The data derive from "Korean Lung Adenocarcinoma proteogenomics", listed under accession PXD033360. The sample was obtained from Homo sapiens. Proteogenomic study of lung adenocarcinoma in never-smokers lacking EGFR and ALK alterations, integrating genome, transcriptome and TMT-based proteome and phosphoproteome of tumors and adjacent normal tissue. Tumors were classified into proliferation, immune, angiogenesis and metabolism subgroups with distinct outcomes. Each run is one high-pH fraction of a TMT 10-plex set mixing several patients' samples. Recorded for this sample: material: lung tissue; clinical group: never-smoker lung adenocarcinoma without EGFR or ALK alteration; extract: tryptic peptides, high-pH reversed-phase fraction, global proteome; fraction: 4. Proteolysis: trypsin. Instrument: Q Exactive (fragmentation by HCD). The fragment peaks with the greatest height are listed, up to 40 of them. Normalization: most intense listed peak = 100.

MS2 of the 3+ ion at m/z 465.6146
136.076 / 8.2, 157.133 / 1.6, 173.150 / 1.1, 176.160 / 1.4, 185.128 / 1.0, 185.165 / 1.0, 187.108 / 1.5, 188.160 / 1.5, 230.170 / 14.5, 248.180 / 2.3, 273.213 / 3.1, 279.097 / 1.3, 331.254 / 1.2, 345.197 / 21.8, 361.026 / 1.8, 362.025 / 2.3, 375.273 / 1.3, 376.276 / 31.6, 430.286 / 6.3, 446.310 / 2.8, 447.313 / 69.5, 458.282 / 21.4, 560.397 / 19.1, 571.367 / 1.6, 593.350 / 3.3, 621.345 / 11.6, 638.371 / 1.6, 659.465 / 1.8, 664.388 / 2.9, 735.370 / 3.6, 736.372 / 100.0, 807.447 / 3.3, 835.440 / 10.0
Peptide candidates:
- (tmt)-DLYDVLAK(tmt) [confident]
Modified residues: a TMT 6/10/11-plex tag on the N-terminus and a TMT 6/10/11-plex tag on K8
Calculated monoisotopic mass: 1393.8223 Da
Mass error: -0.2 ppm
Intensity explained: 91%
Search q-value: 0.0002
From protein: [F-actin]-monooxygenase MICAL1 (MICAL1, Q8TDZ2)
Residues: 481-488
Organism: Homo sapiens
Matched peaks: 136.076 -> immonium Y; 157.133 -> LA-CO internal; 185.128 -> LA internal; 230.170 -> tag ion; 279.097 -> YD internal; 345.197 -> b1; 376.276 -> y1; 430.286 -> a2; 447.313 -> y2; 458.282 -> b2; 560.397 -> y3; 593.350 -> a3; 621.345 -> b3; 659.465 -> y4; 736.372 -> b4; 807.447 -> a5; 835.440 -> b5